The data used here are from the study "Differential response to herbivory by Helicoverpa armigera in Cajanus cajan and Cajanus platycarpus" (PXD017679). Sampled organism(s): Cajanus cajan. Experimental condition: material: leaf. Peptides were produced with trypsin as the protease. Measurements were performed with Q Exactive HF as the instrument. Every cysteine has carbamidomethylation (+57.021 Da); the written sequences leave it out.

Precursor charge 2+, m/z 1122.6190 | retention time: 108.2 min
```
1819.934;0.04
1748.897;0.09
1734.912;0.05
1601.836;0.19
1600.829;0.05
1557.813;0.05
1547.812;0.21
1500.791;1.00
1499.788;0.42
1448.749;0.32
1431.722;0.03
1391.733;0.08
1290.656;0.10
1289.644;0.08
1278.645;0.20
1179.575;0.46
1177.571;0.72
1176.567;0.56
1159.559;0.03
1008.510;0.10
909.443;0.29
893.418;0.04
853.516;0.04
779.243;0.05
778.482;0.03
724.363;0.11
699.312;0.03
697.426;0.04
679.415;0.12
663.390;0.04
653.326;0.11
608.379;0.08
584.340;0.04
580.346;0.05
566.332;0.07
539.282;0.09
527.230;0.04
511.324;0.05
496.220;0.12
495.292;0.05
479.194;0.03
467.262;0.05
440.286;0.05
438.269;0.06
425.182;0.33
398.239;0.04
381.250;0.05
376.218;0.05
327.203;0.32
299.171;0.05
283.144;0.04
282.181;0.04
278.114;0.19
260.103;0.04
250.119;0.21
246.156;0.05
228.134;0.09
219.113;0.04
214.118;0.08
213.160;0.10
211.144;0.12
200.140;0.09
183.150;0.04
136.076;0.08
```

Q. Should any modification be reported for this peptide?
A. Nope.

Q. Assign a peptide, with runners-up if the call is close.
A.
#1 IVNIASVVGLVGNVGQANYSAAK - near certain, 99%

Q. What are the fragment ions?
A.
- y12, 1179.575
- y15, 1448.749
- b3, 327.203
- y9, 909.443
- y16, 1547.812
- y13, 1278.645
- b7-H2O, 679.415
- y7, 724.363
- y6, 653.326
- b2, 213.160
- y10, 1008.510
- y5, 539.282
- y2-H2O, 200.140
- y14, 1391.733
- imm(Y), 136.076
- y4, 376.218
- b4, 440.286
- b6-H2O, 580.346
- b5, 511.324
- int. NIA, 299.171
- int. VNIA, 398.239
- b7, 697.426
- b9, 853.516
- b8-H2O, 778.482
- y15-NH3, 1431.722
Likely also present: NYFAFTPLLPSVTCGTVEAR, charge 2, m/z 1122.06; its peaks: y2 246.156, b2 278.114, b3 425.182, b4 496.220, y8 893.418, y11 1176.567, y12 1289.644, y14 1499.788, y15 1600.829